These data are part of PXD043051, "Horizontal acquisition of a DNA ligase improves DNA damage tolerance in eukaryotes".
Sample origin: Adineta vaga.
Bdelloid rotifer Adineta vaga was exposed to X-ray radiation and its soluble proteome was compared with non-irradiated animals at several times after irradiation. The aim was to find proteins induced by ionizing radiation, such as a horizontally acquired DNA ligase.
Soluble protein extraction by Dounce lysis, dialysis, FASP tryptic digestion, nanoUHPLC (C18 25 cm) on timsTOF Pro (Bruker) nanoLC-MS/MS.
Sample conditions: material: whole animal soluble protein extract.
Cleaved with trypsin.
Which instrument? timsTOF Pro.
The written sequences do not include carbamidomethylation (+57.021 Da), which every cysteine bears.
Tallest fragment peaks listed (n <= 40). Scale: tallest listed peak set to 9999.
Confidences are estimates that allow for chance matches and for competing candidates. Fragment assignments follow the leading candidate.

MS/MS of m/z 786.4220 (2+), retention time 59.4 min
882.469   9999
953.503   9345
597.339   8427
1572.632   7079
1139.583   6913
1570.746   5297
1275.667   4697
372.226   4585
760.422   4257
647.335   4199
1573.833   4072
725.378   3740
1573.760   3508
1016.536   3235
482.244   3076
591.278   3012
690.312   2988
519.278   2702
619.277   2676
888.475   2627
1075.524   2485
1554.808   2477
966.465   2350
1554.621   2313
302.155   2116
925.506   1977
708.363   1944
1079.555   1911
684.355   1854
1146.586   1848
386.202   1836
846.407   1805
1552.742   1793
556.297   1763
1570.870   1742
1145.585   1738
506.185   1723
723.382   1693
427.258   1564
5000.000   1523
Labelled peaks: 760.422 [y7], 647.335 [y6], 1016.536 [y9], 519.278 [y5], 888.475 [y8], 925.506 [b8], 684.355 [b6], 1146.586 [y10 13C], 556.297 [b5], 1145.585 [y10], 427.258 [b4]
Proposed peptides: {"ALELEQQIQSAVDK": "90%"}
Chemical formula: C67H114N18O25
Mass error: +5.8 ppm
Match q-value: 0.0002
Precursor neutral mass: 1570.829 Da
Probable co-eluting peptide: LGMMWAGVEPQPQK, 2+, precursor 786.40. Ions: 302.155 [b3], 372.226 [y3], 597.339 [y5], 619.277 [b5], 690.312 [b6], 882.469 [y8], 953.503 [y9], 1139.583 [y10]